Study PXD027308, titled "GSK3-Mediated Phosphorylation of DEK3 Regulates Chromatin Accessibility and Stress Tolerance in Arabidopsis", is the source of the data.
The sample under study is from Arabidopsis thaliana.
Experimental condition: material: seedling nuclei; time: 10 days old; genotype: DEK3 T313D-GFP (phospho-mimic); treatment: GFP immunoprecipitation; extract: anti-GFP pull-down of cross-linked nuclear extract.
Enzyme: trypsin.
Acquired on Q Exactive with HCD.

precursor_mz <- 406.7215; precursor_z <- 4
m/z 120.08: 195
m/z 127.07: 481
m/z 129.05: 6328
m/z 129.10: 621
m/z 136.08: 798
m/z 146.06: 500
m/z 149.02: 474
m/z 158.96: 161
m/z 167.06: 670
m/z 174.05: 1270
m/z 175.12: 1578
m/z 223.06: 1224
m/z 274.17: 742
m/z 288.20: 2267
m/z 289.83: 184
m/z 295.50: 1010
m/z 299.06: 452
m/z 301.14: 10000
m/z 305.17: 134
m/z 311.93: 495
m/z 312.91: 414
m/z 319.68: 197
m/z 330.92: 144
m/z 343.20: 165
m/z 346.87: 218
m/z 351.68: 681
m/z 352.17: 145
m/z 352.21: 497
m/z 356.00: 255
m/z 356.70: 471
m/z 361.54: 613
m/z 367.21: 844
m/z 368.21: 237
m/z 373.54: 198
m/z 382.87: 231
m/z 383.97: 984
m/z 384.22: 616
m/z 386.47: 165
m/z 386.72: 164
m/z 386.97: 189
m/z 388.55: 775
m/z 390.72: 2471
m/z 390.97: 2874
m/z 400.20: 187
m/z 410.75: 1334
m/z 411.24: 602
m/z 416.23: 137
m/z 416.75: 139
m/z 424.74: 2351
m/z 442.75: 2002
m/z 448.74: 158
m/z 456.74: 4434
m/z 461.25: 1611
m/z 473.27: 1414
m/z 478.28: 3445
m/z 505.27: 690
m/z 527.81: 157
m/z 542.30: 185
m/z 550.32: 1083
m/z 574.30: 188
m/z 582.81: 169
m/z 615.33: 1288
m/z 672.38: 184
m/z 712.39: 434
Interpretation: M(ox)RQNRPIPHW(kyn)IR (90%)
PTMs: oxidation on M1 and oxidation to kynurenine on W10
Molecular formula: C70H114N26O17S
Precursor mass error: -0.4 ppm
Explained intensity: 35%
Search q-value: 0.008
Neutral mass: 1622.857 Da
Stretches of unproven order: M1-R5
Peak labels:
y1: 175.12
y2: 288.20
y3: 478.28
y4: 615.33
y5: 712.39
y5^2: 356.70
b5^2: 351.68
b6^2: 400.20
b7^2: 456.74
b8^2: 505.27
b9^3: 382.87
y3-NH3: 461.25
b3-CH4SO: 368.21
p-CH4SO^4: 390.72
p-CH4SO^4 M+1: 390.97